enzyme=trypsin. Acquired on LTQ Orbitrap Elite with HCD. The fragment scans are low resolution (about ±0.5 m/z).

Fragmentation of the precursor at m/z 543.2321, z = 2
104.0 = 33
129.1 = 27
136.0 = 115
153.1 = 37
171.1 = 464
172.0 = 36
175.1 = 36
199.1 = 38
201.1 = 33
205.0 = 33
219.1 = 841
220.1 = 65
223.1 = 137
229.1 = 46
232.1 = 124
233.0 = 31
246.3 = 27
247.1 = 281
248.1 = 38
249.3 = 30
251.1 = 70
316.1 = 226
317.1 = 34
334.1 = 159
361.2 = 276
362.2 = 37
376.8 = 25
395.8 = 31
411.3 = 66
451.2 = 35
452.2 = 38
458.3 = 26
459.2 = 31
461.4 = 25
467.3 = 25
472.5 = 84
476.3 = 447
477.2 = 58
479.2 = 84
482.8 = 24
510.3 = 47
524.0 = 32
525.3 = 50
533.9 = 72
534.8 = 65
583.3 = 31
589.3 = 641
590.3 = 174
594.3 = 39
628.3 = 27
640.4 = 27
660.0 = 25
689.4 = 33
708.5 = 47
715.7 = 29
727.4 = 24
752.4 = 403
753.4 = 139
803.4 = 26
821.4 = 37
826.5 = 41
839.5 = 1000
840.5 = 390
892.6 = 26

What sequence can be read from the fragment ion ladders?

The precursor m/z of 543.2321 at charge 2+ translates to a neutral mass of 1084.450 Da.

y ladder from the C-terminus, baseline water + proton = 19.018:
y1 175.1: +156.1 = R
y2 232.1: +57.0 = G
y3 361.2: +129.1 = E
y4 476.3: +115.1 = D
y5 589.3: +113.0 = L/I
y6 752.4: +163.1 = Y
y7 839.5: +87.1 = S
End of the y ladder to MH+: 246.0 = perhaps D + M, or F + V, or M(+15.99) + V (order unknown)

Reading the b ions from the N-terminus, with a proton (1.007) as the start:
b2 247.1: +246.1 = perhaps D + M, or F + V, or M(+15.99) + V (order unknown)
b3 334.1: +87.0 = S

The steps fix {246.1}SYLDEGR, where a mass stands for residues that they leave open. Leu and Ile weigh the same, so both are written L.

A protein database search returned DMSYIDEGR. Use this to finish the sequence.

DM accounts for the 246.1 gap (calc. 246.067).
Whole peptide: calculated 1084.450 Da, measured 1084.450.

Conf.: 99%
Peak labels:
- Imm-M, 104.0
- Imm-Y, 136.0
- y1, 175.1
- a2, 219.1
- b2-H2O, 229.1
- y2, 232.1
- b2, 247.1
- b3-H2O, 316.1
- b3, 334.1
- y3, 361.2
- y3 M+1, 362.2
- y4-H2O, 458.3
- y4-NH3, 459.2
- y4, 476.3
- y4 M+1, 477.2
- b4-H2O, 479.2
- y5, 589.3
- y5 M+1, 590.3
- y6, 752.4
- y6 M+1, 753.4
- y7-H2O, 821.4
- y7, 839.5
- y7 M+1, 840.5